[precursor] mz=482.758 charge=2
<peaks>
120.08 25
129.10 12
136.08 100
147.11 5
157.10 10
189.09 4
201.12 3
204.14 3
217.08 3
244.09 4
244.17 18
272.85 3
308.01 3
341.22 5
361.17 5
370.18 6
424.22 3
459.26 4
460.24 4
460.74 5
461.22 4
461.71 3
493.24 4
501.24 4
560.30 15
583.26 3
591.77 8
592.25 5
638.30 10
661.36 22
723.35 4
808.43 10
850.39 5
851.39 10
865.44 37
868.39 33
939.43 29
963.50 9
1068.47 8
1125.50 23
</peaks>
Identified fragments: 120.08 = immonium F | 129.10 = a2+ | 147.11 = y1+ | 157.10 = b2+ | 244.17 = y2+ | 424.22 = y8-H2O++ | 459.26 = y4+ | 560.30 = y5+ | 661.36 = y6+ | 808.43 = y7+ | 865.44 = y8+
Shortlist:
  VGFTTTNPK 99%
Elemental formula: C43H69N11O14 | Calculated monoisotopic mass: 963.5025 Da | Bonds covered: 7 of 8 | Neutral mass: 963.501 Da | Stretches of unproven order: T6-N7

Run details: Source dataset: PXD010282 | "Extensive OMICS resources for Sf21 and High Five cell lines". Organisms in this study: Spodoptera frugiperda and Trichoplusia ni. Sample conditions: strain: High Five; material: cells; extract: tryptic peptides, high pH reversed-phase prefractionated; method: MaxQuant Andromeda peak list, HCD FTMS. The digesting enzyme was trypsin. Peaks come from MaxQuant's processed lists, in which most multiply charged fragments are given as 1+.